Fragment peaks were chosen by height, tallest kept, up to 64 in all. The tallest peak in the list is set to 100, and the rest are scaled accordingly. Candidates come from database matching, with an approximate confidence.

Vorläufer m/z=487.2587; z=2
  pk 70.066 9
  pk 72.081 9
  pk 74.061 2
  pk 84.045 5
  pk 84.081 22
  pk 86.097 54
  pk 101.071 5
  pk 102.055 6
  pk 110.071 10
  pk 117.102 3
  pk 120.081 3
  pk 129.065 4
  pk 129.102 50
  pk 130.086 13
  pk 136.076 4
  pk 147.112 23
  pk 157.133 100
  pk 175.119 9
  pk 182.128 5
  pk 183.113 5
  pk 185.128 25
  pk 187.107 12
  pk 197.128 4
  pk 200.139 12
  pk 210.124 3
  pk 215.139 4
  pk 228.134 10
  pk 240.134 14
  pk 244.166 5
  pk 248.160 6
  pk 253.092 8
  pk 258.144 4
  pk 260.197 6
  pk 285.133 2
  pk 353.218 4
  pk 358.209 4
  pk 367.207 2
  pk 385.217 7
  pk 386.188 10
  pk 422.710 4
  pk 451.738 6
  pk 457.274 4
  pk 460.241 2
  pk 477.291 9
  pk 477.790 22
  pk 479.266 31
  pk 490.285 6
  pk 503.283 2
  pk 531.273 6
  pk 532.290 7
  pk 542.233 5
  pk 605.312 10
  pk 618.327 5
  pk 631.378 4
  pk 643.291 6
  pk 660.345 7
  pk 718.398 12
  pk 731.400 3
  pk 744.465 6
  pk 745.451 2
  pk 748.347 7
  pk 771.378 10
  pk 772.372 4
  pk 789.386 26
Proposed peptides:
#1 AIEQFHTK [99%]
Chemical formula: C44H68N12O13; Backbone bonds with an ion: 7 of 7; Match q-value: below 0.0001; Source protein: Microtubule-actin cross-linking factor 1 (A0A7M7Q4I4); Taxon: Nasonia vitripennis; Residues whose order the peaks leave open: none
Fragment ions: y1 147.11; y2 248.16; y3 385.22; y4 532.29; y5 660.35; y6 789.39; y7²⁺ 451.74; b2 185.13; y1-H2O 129.10; y1-NH3 130.09; y3-H2O 367.21; y6-H2O 771.38; y6-H2O²⁺ 386.19; a2 157.13; internal FH 285.13; internal EQFH 542.23; imm(T) 74.06; imm(E-H2O) 84.05; imm(K-NH3) 84.08; imm(L/I) 86.10; imm(Q) 101.07; imm(E) 102.06; imm(H) 110.07; imm(F) 120.08

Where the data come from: The sample originates from Nasonia vitripennis. Protein cleavage by trypsin. Acquired on Q Exactive HF.